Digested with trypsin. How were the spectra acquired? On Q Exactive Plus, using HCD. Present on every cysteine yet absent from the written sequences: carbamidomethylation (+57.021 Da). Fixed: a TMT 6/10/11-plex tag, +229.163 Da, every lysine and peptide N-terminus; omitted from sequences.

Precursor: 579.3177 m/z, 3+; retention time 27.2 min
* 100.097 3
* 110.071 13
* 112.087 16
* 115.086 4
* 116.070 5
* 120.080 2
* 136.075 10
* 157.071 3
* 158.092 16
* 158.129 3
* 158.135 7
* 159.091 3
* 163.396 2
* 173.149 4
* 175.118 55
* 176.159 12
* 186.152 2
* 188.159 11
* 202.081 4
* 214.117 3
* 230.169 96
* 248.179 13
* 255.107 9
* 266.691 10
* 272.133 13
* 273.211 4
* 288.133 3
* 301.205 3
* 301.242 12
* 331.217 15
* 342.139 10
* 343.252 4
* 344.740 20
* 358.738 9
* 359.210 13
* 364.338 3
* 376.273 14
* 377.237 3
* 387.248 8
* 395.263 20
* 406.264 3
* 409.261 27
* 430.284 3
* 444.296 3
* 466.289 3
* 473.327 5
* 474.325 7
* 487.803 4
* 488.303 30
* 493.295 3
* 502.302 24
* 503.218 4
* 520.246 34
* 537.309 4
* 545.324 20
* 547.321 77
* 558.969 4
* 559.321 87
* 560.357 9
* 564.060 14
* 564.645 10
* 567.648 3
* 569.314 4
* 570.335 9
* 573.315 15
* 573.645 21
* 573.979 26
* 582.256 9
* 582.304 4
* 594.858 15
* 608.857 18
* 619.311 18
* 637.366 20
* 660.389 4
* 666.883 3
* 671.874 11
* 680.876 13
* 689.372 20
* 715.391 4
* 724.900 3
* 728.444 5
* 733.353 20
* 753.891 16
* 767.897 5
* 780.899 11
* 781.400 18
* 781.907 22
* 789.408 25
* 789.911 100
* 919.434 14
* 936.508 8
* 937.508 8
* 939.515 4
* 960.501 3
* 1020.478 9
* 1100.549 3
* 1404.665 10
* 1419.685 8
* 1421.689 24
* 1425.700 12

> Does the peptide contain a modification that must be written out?
Negative.

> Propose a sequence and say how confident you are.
{"EKTWNVGSSNR": 0.99}

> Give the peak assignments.
  112.087 Imm-R-NH3
  158.092 y1-NH3
  159.091 Imm-W
  175.118 y1
  230.169 intact tag
  272.133 y2-NH3
  331.217 a1
  358.738 b2^2
  359.210 b1
  409.261 b3^2
  493.295 b4-H2O^2
  502.302 b4^2
  503.218 y5-NH3
  520.246 y5
  559.321 b5^2
  573.315 precursor-H2O^3
  573.645 precursor-NH3^3
  573.979 precursor-NH3^3+i
  608.857 b6^2
  619.311 y6
  637.366 b7^2
  671.874 b8-H2O^2
  680.876 b8^2
  689.372 y10^2
  715.391 b9-H2O^2
  733.353 y7
  919.434 y8
  1020.478 y9

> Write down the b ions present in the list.
b1, b2, b3, b4, b5, b6, b7 and b8.